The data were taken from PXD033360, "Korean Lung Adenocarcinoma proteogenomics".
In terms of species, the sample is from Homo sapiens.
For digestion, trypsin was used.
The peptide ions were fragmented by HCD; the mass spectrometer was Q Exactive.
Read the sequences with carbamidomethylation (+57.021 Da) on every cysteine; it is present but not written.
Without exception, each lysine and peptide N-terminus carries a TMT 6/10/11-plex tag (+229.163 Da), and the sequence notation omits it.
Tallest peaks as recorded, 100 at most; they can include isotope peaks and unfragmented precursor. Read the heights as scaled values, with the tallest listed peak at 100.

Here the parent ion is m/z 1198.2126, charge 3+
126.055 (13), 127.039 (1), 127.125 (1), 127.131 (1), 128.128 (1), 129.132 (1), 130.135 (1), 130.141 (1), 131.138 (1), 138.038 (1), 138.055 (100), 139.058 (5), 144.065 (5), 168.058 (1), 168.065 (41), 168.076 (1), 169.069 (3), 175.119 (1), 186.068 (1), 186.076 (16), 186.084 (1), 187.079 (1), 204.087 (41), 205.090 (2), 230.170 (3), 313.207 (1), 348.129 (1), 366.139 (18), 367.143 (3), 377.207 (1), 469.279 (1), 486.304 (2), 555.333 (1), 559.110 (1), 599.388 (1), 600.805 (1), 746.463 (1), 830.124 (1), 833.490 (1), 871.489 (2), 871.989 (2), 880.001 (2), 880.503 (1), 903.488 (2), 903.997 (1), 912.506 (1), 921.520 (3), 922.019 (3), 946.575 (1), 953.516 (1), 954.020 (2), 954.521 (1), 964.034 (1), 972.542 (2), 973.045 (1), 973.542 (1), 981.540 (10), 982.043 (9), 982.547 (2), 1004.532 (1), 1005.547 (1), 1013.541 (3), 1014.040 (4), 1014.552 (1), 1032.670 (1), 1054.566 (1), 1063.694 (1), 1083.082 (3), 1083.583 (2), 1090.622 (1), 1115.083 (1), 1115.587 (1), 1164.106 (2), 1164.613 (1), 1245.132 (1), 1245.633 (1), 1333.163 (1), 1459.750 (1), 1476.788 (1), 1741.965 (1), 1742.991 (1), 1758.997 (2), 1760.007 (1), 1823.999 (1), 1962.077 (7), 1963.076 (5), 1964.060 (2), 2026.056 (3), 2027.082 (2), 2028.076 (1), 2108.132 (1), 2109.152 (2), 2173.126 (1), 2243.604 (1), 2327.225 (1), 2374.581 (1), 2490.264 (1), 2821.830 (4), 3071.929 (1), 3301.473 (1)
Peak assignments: none
Ranked matches: unassigned
Precursor neutral mass: 3591.616 Da